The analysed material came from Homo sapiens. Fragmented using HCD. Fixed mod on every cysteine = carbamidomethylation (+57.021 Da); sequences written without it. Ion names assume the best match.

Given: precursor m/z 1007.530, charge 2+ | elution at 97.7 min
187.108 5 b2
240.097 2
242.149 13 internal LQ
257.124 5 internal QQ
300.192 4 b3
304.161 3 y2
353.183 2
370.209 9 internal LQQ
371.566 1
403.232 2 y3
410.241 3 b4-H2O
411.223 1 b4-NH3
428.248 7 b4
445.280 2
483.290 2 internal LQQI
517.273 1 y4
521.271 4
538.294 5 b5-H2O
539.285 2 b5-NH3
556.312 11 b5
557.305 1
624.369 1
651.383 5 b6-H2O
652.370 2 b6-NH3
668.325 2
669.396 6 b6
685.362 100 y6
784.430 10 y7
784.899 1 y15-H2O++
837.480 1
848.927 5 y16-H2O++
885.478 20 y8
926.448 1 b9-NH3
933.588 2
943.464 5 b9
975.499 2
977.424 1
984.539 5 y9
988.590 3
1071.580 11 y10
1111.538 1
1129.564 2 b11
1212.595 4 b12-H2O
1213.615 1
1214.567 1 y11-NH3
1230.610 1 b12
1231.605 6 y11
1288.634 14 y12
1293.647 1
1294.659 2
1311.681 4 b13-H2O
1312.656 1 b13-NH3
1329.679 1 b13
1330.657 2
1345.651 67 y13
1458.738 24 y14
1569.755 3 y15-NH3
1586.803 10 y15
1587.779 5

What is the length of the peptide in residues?
It contains 19 residues.

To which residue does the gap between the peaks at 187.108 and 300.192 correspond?
The difference is 113.084, which corresponds to leucine or isoleucine (L/I), residue mass 113.084.

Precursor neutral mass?
2013.045 Da, calculated as (m/z − 1.00728) × 2.

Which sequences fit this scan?
SVLQQIGGCSVTVPANVQ[+0.9840]R, probability 0.98

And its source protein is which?
Aminoacyl tRNA synthase complex-interacting multifunctional protein 2 (AIMP2, Q13155), residues 283 to 301.

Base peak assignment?
Peak at m/z 685.362, assigned y6: the last 6 residues (PANVQR), charge 1+.

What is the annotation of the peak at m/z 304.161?
The ion y2 gives the peak at m/z 304.161; it corresponds to the last 2 residues (QR), charge 1+.

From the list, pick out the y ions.
y2, y3, y4, y6, y7, y8, y9, y10, y11, y12, y13, y14 and y15.